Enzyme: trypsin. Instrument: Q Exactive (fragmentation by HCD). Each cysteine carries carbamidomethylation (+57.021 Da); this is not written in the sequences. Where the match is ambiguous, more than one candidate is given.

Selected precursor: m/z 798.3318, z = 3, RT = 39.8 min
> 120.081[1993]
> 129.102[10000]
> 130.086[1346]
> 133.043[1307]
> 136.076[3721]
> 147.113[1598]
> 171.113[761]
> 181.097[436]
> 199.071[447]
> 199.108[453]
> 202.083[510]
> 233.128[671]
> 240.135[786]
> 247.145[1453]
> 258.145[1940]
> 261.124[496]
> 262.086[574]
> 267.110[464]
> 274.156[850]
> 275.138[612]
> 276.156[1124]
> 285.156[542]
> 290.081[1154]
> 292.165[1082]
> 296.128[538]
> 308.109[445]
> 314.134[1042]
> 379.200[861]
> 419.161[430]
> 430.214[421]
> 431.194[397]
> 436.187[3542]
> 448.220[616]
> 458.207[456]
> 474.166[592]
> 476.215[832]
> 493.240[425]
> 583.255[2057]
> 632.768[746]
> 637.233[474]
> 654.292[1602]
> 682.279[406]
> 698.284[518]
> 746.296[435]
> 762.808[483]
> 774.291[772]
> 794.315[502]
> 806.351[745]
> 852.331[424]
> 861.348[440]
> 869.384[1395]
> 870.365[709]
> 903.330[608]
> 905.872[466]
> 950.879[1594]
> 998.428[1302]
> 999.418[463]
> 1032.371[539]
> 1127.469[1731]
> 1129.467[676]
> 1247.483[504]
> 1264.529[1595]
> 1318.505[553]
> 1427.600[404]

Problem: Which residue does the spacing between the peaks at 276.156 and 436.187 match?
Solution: For a gap of 160.031, the match is cysteine (C) with carbamidomethylation, with residue mass 160.031.

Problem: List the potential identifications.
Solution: KYSNPTN[Deamidated]CYHEESQAFCEK (95%)

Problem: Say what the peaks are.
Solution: imm F = 120.081, y1-18 = 129.102, y1-17 = 130.086, imm C(cam) = 133.043, imm Y = 136.076, y1 = 147.113, PT-28 internal = 171.113, b3-18^2+ = 181.097, PT internal = 199.108, SN internal = 202.083, y2-18 = 258.145, CE-28 internal = 262.086, HE internal = 267.110, b2-18 = 274.156, b2-17 = 275.138, y2 = 276.156, CE internal = 290.081, b2 = 292.165, FC internal = 308.109, PTN[Deamidated] internal = 314.134, b3 = 379.200, y3-17 = 419.161, y3 = 436.187, PTN[Deamidated]C internal = 474.166, b4-17 = 476.215, b4 = 493.240, y4 = 583.255, y10^2+ = 632.768, PTN[Deamidated]CY internal = 637.233, y5 = 654.292, b11^2+ = 698.284, b12^2+ = 762.808, PTN[Deamidated]CYH internal = 774.291, y12^2+ = 794.315, b14-18^2+ = 861.348, y7 = 869.384, b15^2+ = 905.872, y15^2+ = 950.879, y8 = 998.428, y9 = 1127.469, b9 = 1129.467, y10 = 1264.529, y11 = 1427.600

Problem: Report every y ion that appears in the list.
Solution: y1, y2, y3, y4, y5, y7, y8, y9, y10, y11, y12 and y15.

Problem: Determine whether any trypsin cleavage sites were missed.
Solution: 1, on the C-terminal side of K1.

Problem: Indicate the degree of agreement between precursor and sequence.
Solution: Computed m/z 798.3318, giving 0.0 ppm error.

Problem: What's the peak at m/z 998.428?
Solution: m/z 998.428 is labelled y8, which refers to the last 8 residues (ESQAFCEK), charge 1+.